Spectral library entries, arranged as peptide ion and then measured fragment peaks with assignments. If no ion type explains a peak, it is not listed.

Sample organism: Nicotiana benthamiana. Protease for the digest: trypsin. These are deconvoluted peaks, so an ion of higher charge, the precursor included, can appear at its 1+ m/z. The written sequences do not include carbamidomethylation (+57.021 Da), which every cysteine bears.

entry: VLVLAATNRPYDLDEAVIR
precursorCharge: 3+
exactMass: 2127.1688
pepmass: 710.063
mz_array: [175.1189,185.1646,213.1595,284.1970,312.2279,316.1137,397.2813,587.3502,815.4598,899.9742,1190.6002,1460.7489,1561.7938,1614.8221,1632.8318,1685.8572,1703.8685,1816.9532,1898.0022,1916.0205,2029.1066]
intensity_array: [0.04,0.31,0.40,0.03,0.14,0.02,0.02,0.07,0.06,0.02,0.06,0.06,0.21,0.02,0.51,0.04,0.95,1.00,0.03,0.92,0.10]
ann: ["y1","a2","b2","internal VLA","b3","internal DEA","internal LVLA","y5","y7","y16-H2O^2","y10","y12","y13","y14-H2O","y14","y15-H2O","y15","y16","y17-H2O","y17","y18"]
Estimated probability: 0.99

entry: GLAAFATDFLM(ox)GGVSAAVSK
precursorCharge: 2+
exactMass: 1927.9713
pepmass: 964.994
mz_array: [120.0806,143.1177,147.1126,171.1126,234.1447,242.1497,285.1921,313.1868,333.2130,404.2502,432.2602,460.2553,475.2872,503.2974,531.2927,562.3187,718.4103,775.4300,858.4689,922.4653,971.5525,1035.5490,1182.6180,1233.6466,1297.6444,1334.6931,1398.6915,1405.7310,1451.7228,1469.7288,1598.7861,1616.7968]
intensity_array: [0.32,0.16,0.14,0.26,0.49,0.78,0.17,0.50,0.22,0.27,0.34,0.29,0.16,0.22,0.19,0.44,0.13,0.64,0.18,0.74,0.16,0.59,0.45,0.22,0.61,0.36,1.00,0.31,0.14,0.85,0.12,0.47]
ann: ["immonium F","a2","y1","b2","y2","b3","a4","b4","y3","y4","a5","b5","y5","a6","b6","y6","y8","y9","y10-CH4SO","y10","y11-CH4SO","y11","y12","y13-CH4SO","y13","y14-CH4SO","y14","y15-CH4SO","y15-H2O","y15","y16-H2O","y16"]
Estimated probability: 0.99

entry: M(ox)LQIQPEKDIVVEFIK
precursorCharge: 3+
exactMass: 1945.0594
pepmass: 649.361
mz_array: [101.0708,120.0806,129.1021,130.0861,147.1126,201.1232,229.1182,233.1316,242.1496,261.1264,389.1851,635.3785,713.8990,734.4446,962.5576,1090.6500,1099.5444,1316.7451,1427.7800,1557.8873,1668.9211,1685.9449,1799.0359]
intensity_array: [0.19,0.36,0.37,0.11,0.25,0.15,0.18,0.52,0.15,0.15,0.21,0.19,0.11,0.27,0.20,0.19,0.13,1.00,0.36,0.20,0.39,0.41,0.18]
ann: ["immonium Q","immonium F","y1-H2O","y1-NH3","y1","internal DI-CO","internal DI","a2","internal LQ","b2","b3","y5","y12-H2O^2","y6","y8","y9","b9","y11","y12-NH3","y13","y14-NH3","y14","y15"]
Estimated probability: 0.99